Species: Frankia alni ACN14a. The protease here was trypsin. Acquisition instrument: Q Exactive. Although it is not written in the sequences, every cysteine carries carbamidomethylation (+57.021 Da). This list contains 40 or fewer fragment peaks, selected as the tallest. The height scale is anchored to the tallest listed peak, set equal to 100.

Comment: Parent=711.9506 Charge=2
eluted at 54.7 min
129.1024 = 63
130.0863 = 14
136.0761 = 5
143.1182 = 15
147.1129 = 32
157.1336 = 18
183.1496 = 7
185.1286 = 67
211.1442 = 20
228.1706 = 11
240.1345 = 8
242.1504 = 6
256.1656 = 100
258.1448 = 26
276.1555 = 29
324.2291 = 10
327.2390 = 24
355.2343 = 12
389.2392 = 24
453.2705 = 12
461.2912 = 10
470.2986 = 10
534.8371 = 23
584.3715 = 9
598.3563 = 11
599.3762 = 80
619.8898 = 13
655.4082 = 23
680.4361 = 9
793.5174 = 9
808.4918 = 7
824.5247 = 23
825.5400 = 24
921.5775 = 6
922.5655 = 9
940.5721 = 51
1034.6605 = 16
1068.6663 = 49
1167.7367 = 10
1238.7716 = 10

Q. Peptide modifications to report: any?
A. No, there is none to report.

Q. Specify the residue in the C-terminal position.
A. Residue: lysine (K).

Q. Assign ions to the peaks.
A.
- y1, 147.1129
- y2, 276.1555
- y3, 389.2392
- y5, 599.3762
- y7, 825.5400
- y8, 940.5721
- y9, 1068.6663
- y9^2+, 534.8371
- y10, 1167.7367
- y10^2+, 584.3715
- y11, 1238.7716
- y11^2+, 619.8898
- y12^2+, 655.4082
- b2, 185.1286
- b3, 256.1656
- b4, 355.2343
- b6, 598.3563
- b8, 824.5247
- b9, 921.5775
- b9^2+, 461.2912
- b10, 1034.6605
- y1-H2O, 129.1024
- y1-NH3, 130.0863
- y2-H2O, 258.1448
- y8-H2O, 922.5655
- a2, 157.1336
- a3, 228.1706
- a4, 327.2390
- LP-CO internal, 183.1496
- LP internal, 211.1442
- AAV internal, 242.1504
- LLP internal, 324.2291
- PLLE internal, 453.2705
- KDLL internal, 470.2986

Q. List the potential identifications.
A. IAAVKDLLPLLEK
Match confidence: near certain